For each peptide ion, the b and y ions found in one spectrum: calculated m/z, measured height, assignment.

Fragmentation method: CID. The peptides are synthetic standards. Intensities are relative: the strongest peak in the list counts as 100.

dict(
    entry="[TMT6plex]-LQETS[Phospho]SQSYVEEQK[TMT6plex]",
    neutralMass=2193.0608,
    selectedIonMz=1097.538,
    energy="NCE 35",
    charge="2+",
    x=[343.25,376.28,471.31,504.33,556.30,600.36,620.32,633.38,663.84,701.40,747.34,762.42,797.86,861.49,862.38,868.40,926.41,955.43,1024.55,1083.49,1111.58,1170.52,1239.64,1326.67,1333.59,1432.66,1493.67,1561.70,1594.72,1690.74,1723.76,1818.80],
    intensity=[15,47,29,46,1,61,2,52,1,33,5,64,8,51,17,22,15,11,54,11,54,6,23,100,5,23,12,15,12,15,2,11],
    label=["b1","y1","b2","y2","y7++","b3","y8++","y3","y9++","b4","y10++","y4","y11++","y5","y12++","b5","y13++","b6","y6","b7","y7","b8","y8","y9","b9","b10","y10","b11","y11","b12","y12","b13"]
)

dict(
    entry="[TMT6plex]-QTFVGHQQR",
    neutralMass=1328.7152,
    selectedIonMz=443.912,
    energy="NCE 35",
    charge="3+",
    x=[175.12,216.12,284.65,303.18,313.16,358.23,362.70,431.24,436.23,450.25,459.28,486.75,514.28,568.30,578.31,606.34,625.32,705.41,724.38,762.43,899.49],
    intensity=[12,7,36,22,46,12,13,75,25,8,44,6,25,33,20,78,100,29,17,37,1],
    label=["y1","y3++","y4++","y2","y5++","b1","y6++","y3","y7++","b6++","b2","y8++","b7++","y4","b8++","b3","y5","b4","y6","b5","b6"]
)

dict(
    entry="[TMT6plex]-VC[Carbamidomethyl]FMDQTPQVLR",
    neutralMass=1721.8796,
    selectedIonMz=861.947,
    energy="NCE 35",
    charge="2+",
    x=[288.20,329.24,387.27,489.27,515.33,544.28,612.38,617.82,636.34,697.83,713.43,767.38,841.49,882.41,956.52,1010.46,1087.56,1111.51,1234.62,1336.62,1394.66,1435.69,1548.78],
    intensity=[2,13,2,10,3,2,19,2,13,7,8,15,100,98,13,13,14,30,13,5,27,6,9],
    label=["y2","b1","y3","b2","y4","y9++","y5","y10++","b3","y11++","y6","b4","y7","b5","y8","b6","y9","b7","y10","b9","y11","b10","b11"]
)

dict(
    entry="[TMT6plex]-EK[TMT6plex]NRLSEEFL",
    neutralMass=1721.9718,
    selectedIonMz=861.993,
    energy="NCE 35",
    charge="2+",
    x=[359.21,550.35,593.87,658.39,682.89,716.47,722.91,796.45,830.51,893.47,986.61,1007.52,1315.77,1364.77,1444.82],
    intensity=[3,2,7,55,32,5,100,58,15,3,2,4,1,5,1],
    label=["b1","b5++","b6++","b7++","y9++","b2","b8++","b9++","b3","y7","b4","y8","b7","y9","b8"]
)

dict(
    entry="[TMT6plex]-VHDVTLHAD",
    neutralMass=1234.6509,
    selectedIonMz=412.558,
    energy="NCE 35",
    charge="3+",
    x=[134.04,205.08,233.65,278.64,291.17,328.17,329.24,340.70,342.14,385.69,391.22,447.77,454.22,455.22,466.30,516.30,551.81,556.27,581.32,655.34,680.39,770.37,781.44,894.52],
    intensity=[5,14,36,2,100,6,15,45,17,17,90,7,2,7,24,56,6,55,11,20,1,10,1,10],
    label=["y1","y2","b2++","y5++","b3++","y6++","b1","b4++","y3","y7++","b5++","b6++","y8++","y4","b2","b7++","b8++","y5","b3","y6","b4","y7","b5","b6"]
)

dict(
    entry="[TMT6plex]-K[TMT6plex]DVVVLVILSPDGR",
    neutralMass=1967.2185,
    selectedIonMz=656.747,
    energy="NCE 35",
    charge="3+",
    x=[232.14,351.73,401.27,428.75,444.22,450.80,500.33,531.25,534.82,556.88,584.36,587.43,606.41,633.89,644.34,662.95,691.41,702.46,719.49,757.42,763.01,801.52,856.49,869.05,897.56,900.59,969.57,999.66,1068.64,1112.74,1167.71,1211.81,1266.78],
    intensity=[13,26,18,1,7,20,36,21,1,70,2,3,100,3,20,39,2,2,24,25,16,2,16,12,2,3,10,3,5,3,3,2,4],
    label=["y2","b2++","b3++","y8++","y4","b4++","b5++","y5","y10++","b6++","y11++","b1","b7++","y12++","y6","b8++","y13++","b2","b9++","y7","b10++","b3","y8","b12++","b13++","b4","y9","b5","y10","b6","y11","b7","y12"]
)

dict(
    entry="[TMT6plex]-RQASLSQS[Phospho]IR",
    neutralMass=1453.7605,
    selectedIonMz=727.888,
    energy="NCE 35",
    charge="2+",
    x=[288.20,386.27,455.20,500.79,514.33,535.26,583.26,584.29,585.37,640.83,670.29,672.40,785.48,870.41,872.52,941.45,1000.57,1069.50,1280.66],
    intensity=[7,5,2,4,3,2,2,1,5,3,100,3,5,4,1,3,4,11,3],
    label=["y2","b1","y3","b7++","b2","y9++","y4","b8++","b3","b9++","y5","b4","b5","y7","b6","y8","b7","y9","b9"]
)

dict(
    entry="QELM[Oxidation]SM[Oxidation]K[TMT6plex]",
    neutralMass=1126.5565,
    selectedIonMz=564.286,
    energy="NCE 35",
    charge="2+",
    x=[258.11,371.19,376.28,379.19,435.73,500.26,518.23,523.31,610.34,752.30,757.38,870.46],
    intensity=[4,4,25,7,20,34,5,100,29,2,7,7],
    label=["b2","b3","y1","y4++","y5++","y6++","b4","y2","y3","b6","y4","y5"]
)

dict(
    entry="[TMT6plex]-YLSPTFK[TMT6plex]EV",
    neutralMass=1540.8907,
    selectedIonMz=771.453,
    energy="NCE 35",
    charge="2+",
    x=[393.23,475.28,506.32,575.34,593.35,604.39,648.39,690.40,712.91,751.46,791.45,852.50,938.52,949.56,1036.59,1149.67],
    intensity=[57,1,53,7,67,15,49,2,95,12,7,7,9,100,81,51],
    label=["b1","y6++","b2","y8++","b3","y3","b7++","b4","b8++","y4","b5","y5","b6","y6","y7","y8"]
)

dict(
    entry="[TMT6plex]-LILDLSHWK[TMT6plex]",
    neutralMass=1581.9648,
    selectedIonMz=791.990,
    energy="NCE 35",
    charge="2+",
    x=[343.25,376.28,456.34,562.36,564.32,569.42,604.36,620.87,684.45,699.41,786.45,797.53,884.57,899.53,1014.56,1021.62,1127.64,1207.70,1240.73],
    intensity=[30,49,28,54,2,16,1,10,100,24,10,9,22,65,22,17,27,23,22],
    label=["b1","y1","b2","y2","y7++","b3","b8++","y8++","b4","y3","y4","b5","b6","y5","y6","b7","y7","b8","y8"]
)